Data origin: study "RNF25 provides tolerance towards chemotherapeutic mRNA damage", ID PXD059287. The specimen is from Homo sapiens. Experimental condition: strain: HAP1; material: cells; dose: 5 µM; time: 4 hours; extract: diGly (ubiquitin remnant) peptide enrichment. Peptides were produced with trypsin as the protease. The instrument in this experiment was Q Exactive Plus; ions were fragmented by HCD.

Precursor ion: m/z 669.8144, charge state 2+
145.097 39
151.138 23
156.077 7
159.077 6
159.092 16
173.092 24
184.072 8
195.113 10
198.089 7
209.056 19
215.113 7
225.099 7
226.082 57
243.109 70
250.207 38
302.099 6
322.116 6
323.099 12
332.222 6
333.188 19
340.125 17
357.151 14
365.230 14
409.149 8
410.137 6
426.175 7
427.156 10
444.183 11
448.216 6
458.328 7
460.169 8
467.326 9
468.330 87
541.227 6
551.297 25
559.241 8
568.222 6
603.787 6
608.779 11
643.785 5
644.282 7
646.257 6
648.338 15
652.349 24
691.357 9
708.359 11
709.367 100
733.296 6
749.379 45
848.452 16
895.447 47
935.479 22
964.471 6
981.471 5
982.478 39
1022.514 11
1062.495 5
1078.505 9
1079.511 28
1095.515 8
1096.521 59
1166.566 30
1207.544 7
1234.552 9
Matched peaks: y1 (151.14); internal GT (159.08); imm. W (159.09); a2 (215.11); b2-H2O (225.10); b2-NH3 (226.08); b2 (243.11); y2 (250.21); internal GED (302.10); b3-NH3 (340.13); b3 (357.15); y3 (365.23); b4-H2O (426.18); b4-NH3 (427.16); b4 (444.18); y5 (551.30); y11-H2O^2 (603.79); y6 (652.35); y7-H2O (691.36); y7 (709.37); y8 (895.45); y9-H2O (964.47); y9 (982.48); y10-H2O (1078.51); y10 (1096.52); y11-NH3 (1207.54)
Best hit: NQNSWGTGEDVK(+4) (99%)
Modified residues: a SILAC label on K12
Backbone bonds with an ion: 9 of 11
Protein: Lamin-B1 (LMNB1, P20700)
Organism: Homo sapiens